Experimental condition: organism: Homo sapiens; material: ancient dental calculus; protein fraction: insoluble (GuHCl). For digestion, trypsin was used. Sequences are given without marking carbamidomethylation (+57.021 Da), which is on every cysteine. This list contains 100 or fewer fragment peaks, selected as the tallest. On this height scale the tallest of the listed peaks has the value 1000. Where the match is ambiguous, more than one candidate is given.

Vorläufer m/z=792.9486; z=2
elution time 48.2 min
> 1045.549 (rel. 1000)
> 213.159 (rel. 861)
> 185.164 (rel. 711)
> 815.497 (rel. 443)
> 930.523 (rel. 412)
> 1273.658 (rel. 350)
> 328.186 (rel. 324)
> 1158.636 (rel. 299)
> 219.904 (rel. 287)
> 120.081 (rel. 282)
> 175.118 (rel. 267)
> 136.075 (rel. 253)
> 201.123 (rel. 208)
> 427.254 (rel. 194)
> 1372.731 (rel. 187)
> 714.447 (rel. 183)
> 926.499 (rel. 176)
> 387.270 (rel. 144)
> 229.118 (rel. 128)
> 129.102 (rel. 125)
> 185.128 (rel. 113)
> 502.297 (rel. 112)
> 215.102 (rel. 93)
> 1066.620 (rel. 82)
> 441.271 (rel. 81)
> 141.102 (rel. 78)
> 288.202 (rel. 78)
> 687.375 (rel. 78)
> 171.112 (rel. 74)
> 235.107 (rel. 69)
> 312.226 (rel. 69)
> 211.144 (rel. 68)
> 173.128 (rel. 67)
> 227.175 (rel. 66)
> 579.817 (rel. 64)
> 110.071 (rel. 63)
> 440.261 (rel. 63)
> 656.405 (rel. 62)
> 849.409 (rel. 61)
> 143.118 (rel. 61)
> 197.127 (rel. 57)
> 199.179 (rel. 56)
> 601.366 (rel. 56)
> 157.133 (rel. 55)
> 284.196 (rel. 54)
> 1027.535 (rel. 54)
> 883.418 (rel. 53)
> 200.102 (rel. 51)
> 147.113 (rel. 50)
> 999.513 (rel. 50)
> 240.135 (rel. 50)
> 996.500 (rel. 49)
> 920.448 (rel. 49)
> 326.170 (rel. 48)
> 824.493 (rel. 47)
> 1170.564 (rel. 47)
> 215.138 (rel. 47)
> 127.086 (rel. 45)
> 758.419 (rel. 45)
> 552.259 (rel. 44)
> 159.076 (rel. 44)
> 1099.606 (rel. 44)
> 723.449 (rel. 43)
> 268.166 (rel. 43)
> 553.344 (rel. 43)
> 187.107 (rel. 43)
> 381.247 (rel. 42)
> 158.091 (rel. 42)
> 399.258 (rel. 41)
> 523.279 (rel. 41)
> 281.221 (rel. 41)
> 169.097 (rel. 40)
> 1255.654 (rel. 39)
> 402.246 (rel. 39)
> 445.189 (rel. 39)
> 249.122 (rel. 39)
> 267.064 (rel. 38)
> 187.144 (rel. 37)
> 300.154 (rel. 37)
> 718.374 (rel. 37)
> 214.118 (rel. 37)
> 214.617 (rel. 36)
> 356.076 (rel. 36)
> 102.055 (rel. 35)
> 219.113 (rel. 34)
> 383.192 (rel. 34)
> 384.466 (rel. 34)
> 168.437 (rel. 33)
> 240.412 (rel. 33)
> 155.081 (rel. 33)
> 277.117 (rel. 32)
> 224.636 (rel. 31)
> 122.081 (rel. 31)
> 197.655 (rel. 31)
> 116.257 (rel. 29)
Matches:
1. VLVDLN(deam)DTLVDVLR [confident]
Modifications: deamidation on N6 | Molecular formula: C70H121N17O24 | Error: +3.5 ppm | Intensity explained: 63% | Backbone bonds with an ion: 12 of 13 | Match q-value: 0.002 | Order taken from the database: V1-L2
Matched peaks: 158.091 y(1)-NH3, 175.118 y(1), 185.164 a(2), 187.107 internal VD-CO, 187.144 internal TL-CO, 197.127 internal TL-H2O, 201.123 internal DL-CO, 213.159 b(2), 215.102 internal VD, 215.138 internal TL, 229.118 internal DL, 288.202 y(2), 312.226 b(3), 328.186 internal LVD, 387.270 y(3), 399.258 a(4), 427.254 b(4), 441.271 internal LVDL, 445.189 internal LN(deam)DT, 502.297 y(4), 523.279 y(9)²⁺, 579.817 y(10)²⁺, 601.366 y(5), 714.447 y(6), 815.497 y(7), 930.523 y(8), 1027.535 y(9)-H2O, 1045.549 y(9), 1158.636 y(10), 1255.654 y(11)-H2O, 1273.658 y(11), 1372.731 y(12)